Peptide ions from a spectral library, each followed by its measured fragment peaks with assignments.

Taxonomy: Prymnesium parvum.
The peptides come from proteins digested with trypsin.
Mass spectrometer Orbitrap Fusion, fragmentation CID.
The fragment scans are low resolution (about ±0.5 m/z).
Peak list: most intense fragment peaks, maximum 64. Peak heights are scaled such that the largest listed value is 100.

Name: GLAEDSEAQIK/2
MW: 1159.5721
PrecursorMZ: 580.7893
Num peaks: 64
175.29 8
233.19 10
242.15 17 b3
260.21 15 y2
261.16 16
262.14 11
304.24 11
335.20 8
355.09 7
371.20 10 b4
388.28 14 y3
399.12 9
415.19 8
450.19 7
459.40 11 y4
460.19 9
471.16 8
472.30 8
480.28 9
486.15 12 b5
488.77 24
495.68 26
498.40 12
505.30 15
513.99 11
514.35 12
516.32 9
517.42 8
523.40 8
528.20 10
537.97 20
544.82 8
555.17 10 b6-H2O
558.71 8
562.59 40
563.19 14
568.38 7
571.25 69
571.74 100 prec-H2O^2
572.16 19
573.27 8 b6
574.21 9
588.29 8 y5
598.30 9
662.27 16
675.34 17 y6
690.40 12
717.34 9
738.36 8
746.55 8
761.38 19
762.42 9
790.45 29 y7
829.50 7
841.31 9
862.35 15
898.27 7
899.32 21
900.16 10
901.35 16 b9
919.38 23 y8
990.42 24 y9
991.42 7 y9 isotope
1014.51 14 b10
Probability: 0.99

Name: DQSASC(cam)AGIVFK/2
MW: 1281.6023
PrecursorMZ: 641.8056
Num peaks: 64
227.10 12 b2-NH3
244.10 40 b2
294.21 31 y2
296.06 10
310.24 11
311.19 7
313.19 15 b3-H2O
324.12 10
331.09 20 b3
366.21 9
384.17 31 b4-H2O
393.30 76 y3
396.02 10
399.24 8
402.08 10 b4
420.29 7
423.13 7
424.29 13
441.21 8 y8^2
453.09 10
457.18 7
501.31 8
506.32 9 y4
519.19 18
542.45 8
547.62 7
563.42 43 y5
568.85 9
572.43 9
593.59 8
597.02 9
600.24 10
600.76 11
601.30 8
623.30 18
623.80 31
624.31 14
629.33 15
629.79 24
632.35 59
632.79 97 prec-H2O^2
633.31 19
634.39 22 y6
670.32 8
702.28 8 b7-H2O
720.21 8 b7
794.31 19 y7
794.64 13
829.50 9
832.52 7
863.41 15 y8-H2O
872.25 7 b9-H2O
879.66 7
880.41 12
881.45 100 y8
890.35 35 b9
952.57 41 y9
958.55 9
971.61 7 b10-H2O
989.26 13
989.61 15
1039.50 94 y10
1118.10 8
1136.61 18 b11
Probability: 0.99

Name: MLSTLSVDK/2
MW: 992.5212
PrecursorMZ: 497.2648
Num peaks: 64
172.17 13
175.10 3
193.03 2
202.07 2
216.20 3
217.17 49 a2
218.18 3
221.09 2
245.18 46 b2
246.12 3
262.14 2 y2
272.07 3
272.38 2
303.29 8
315.22 6
316.16 3
332.17 2 b3
334.19 4
358.23 5
361.20 3 y3
374.74 4
375.26 4
435.33 2
440.53 2
440.85 3
448.29 6 y4
475.21 4
476.29 3
479.22 21
482.35 4
485.27 5
487.71 19
488.25 60 prec-H2O^2
490.89 5
491.26 3
531.33 3
550.31 2
561.32 5 y5
572.33 3
614.56 2
617.36 3
618.38 3
635.32 12
636.00 2
636.35 3
659.44 5
660.39 3
662.38 6 y6
665.32 5
666.66 8
667.50 2
677.27 4
678.32 8
679.31 3
704.35 2
748.42 38
749.49 100 y7
772.51 4
777.47 3
791.45 4
846.48 3
847.41 3
861.47 3
862.50 11 y8
Probability: 0.99

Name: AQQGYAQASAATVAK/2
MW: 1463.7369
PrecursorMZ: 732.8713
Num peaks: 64
230.12 17
246.32 22
304.18 24
361.15 18
373.16 21
374.11 30
384.04 19
418.23 18 y4
418.92 19
431.31 21
437.25 32
459.16 19 y10^2
460.28 35
473.31 22
487.22 77
488.38 31
502.18 35
519.55 18
523.23 29
524.99 26
531.15 30 b5-NH3
545.93 20
548.01 28 b5
586.27 59
593.46 32
600.21 30
604.36 20
619.62 23
621.75 21
624.07 18
624.56 27
648.74 27
668.48 38
683.62 35
687.25 22
697.73 43 y14^2
702.34 22
702.91 46
707.47 18
714.21 56
714.58 100
715.36 80
718.29 25 y8
723.42 26
723.79 56 prec-H2O^2
724.30 67
738.42 19
739.40 20
846.51 19 y9
904.51 33
905.01 28
906.59 29
917.27 30 y10
946.51 23
948.69 20
993.53 19
1058.52 23
1080.65 19
1083.45 25
1137.53 18 y12
1148.49 24 b12
1154.54 24
1227.65 24
1282.34 18
Probability: 0.98